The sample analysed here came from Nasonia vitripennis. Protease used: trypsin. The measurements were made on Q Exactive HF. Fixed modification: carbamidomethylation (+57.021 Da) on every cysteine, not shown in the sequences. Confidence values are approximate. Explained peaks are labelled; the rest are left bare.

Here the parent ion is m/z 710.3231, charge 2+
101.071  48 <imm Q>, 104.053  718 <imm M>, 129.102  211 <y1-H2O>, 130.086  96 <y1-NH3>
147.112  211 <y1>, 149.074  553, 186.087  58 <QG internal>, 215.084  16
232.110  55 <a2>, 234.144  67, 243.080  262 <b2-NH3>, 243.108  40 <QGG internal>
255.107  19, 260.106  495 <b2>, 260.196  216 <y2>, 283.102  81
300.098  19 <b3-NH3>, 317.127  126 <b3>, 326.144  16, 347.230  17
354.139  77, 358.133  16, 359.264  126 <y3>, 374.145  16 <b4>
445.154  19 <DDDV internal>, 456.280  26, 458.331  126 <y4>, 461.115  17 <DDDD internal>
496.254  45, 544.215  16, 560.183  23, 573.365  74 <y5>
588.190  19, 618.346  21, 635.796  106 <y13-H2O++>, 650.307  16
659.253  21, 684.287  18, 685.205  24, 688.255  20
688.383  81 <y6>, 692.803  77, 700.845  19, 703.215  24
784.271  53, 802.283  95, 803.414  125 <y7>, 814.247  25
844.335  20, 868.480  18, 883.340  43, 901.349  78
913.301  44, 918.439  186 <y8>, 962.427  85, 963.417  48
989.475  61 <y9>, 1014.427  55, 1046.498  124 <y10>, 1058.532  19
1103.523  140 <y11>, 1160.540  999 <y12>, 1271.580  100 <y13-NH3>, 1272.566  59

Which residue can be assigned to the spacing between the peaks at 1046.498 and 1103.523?
Between the peaks lies a gap of 57.025, matching glycine (G), for which the residue mass is 57.021.

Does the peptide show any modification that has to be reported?
None to report.

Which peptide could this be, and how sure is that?
MQGGGADDDDVVIK - 99%

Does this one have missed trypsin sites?
None were missed.

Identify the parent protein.
EF-hand domain-containing protein (100115182, K7IPE2), residues 138 to 151.